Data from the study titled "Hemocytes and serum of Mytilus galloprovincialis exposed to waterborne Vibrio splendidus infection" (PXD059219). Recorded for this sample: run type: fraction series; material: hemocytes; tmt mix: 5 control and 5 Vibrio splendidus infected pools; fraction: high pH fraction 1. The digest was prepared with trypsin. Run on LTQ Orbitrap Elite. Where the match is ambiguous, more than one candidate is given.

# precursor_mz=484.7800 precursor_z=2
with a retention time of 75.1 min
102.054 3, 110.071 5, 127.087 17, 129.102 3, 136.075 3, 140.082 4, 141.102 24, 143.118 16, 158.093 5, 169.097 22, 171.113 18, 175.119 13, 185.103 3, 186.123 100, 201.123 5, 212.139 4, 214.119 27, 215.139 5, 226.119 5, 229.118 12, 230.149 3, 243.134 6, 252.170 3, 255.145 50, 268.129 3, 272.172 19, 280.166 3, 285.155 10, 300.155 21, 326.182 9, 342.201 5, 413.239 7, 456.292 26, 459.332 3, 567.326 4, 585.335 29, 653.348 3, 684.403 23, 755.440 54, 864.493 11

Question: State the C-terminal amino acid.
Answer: Arginine (R)

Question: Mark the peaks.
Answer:
175.119,y1+ +R
272.172,y2+ +P
456.292,y4+ +LA
585.335,y5+ +E
684.403,y6+ +V
755.440,y7+ +A
214.119,b2+ +NV
285.155,b3+ +A
158.093,y1-NH3+
255.145,y2-NH3+
326.182,y3-NH3+
567.326,y5-H2O+
268.129,b3-NH3+
186.123,a2+
141.102,AP-CO internal
143.118,VA-CO internal
169.097,AP internal
171.113,VA internal
201.123,VE-CO internal
215.139,EL-CO internal
229.118,VE internal
243.134,EL internal
300.155,AVE internal
342.201,VEL internal
413.239,AVEL internal
102.054,imm E

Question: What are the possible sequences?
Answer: NVAVELAPR, firm

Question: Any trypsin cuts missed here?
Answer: Missed sites: 0.

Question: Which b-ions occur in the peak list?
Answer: b2 and b3.

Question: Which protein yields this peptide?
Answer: Uncharacterized protein (MGAL_10B069319, A0A8B6DWU8), residues 170 to 178.

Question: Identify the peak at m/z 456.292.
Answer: That's y4+ at m/z 456.292, in other words the last 4 residues (LAPR), charge 1+.